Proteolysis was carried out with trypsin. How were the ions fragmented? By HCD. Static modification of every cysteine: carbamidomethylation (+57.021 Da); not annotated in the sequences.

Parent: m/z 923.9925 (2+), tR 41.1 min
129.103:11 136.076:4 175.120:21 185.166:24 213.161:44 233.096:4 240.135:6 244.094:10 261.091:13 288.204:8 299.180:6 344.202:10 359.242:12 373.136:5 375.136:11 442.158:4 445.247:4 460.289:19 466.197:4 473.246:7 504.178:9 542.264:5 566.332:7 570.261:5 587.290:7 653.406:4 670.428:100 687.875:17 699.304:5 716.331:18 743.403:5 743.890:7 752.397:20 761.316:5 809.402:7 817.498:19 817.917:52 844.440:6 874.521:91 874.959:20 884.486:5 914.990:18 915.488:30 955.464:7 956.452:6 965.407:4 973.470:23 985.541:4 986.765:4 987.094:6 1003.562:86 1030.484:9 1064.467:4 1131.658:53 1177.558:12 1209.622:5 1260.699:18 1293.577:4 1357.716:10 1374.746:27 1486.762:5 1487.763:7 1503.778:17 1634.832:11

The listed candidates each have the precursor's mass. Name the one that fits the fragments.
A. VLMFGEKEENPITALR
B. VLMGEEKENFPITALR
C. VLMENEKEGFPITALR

Option C: VLMENEKEGFPITALR. The b and y ions that match come to 12 for A, 14 for B and 25 for C.

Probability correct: 99%
Assigned peaks: 175.120 = y1 | 185.166 = a2 | 213.161 = b2 | 233.096 = ME-CO internal | 244.094 = EN internal | 261.091 = ME internal | 288.204 = y2 | 344.202 = b3 | 359.242 = y3 | 373.136 = ENE internal | 375.136 = MEN internal | 445.247 = a4 | 460.289 = y4 | 473.246 = b4 | 504.178 = MENE internal | 566.332 = y10++ | 570.261 = b5-NH3 | 587.290 = b5 | 653.406 = y6-NH3 | 670.428 = y6 | 687.875 = y12++ | 699.304 = b6-NH3 | 716.331 = b6 | 743.890 = y13-NH3++ | 752.397 = y13++ | 809.402 = y14-NH3++ | 817.498 = y7 | 817.917 = y14++ | 874.521 = y8 | 914.990 = precursor-H2O++ | 915.488 = precursor-NH3++ | 955.464 = b8-H2O | 956.452 = b8-NH3 | 973.470 = b8 | 1003.562 = y9 | 1030.484 = b9 | 1131.658 = y10 | 1177.558 = b10 | 1260.699 = y11 | 1357.716 = y12-NH3 | 1374.746 = y12 | 1486.762 = y13-NH3 | 1487.763 = y13-NH3 isotope | 1503.778 = y13 | 1634.832 = y14